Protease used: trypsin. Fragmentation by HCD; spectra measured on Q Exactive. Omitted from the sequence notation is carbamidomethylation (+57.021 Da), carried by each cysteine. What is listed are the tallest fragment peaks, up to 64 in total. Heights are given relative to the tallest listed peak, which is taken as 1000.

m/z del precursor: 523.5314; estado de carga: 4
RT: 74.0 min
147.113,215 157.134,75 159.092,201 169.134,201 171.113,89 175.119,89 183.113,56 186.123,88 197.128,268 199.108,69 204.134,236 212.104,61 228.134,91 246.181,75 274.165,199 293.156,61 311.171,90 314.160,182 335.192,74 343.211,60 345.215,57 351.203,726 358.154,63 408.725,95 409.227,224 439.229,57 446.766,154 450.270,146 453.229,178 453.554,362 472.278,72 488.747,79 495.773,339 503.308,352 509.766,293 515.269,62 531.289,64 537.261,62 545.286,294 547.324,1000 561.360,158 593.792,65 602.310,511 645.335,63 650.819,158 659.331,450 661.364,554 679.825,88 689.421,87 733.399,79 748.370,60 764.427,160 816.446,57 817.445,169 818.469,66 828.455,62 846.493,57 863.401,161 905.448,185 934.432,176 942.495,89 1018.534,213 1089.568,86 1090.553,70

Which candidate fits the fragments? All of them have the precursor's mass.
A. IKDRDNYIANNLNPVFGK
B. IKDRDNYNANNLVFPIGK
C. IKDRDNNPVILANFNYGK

Answer: A

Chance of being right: 0.99
Annotated peaks: 547.324 is y5+, 351.203 is y3+, 661.364 is y6+, 602.310 is b10++, 659.331 is b11++, 545.286 is b9++, 509.766 is b8++, 197.128 is internal PV, 204.134 is y2+, 147.113 is y1+, 1018.534 is b8+, 169.134 is internal PV-CO, 274.165 is y5++, 905.448 is b7+, 453.229 is b7++, 650.819 is b11-NH3++, 450.270 is y4+, 228.134 is internal NL, 311.171 is internal NPV, 186.123 is y2-H2O+, 1089.568 is b9+, 593.792 is b10-NH3++, 212.104 is internal NP, 439.229 is internal NLNP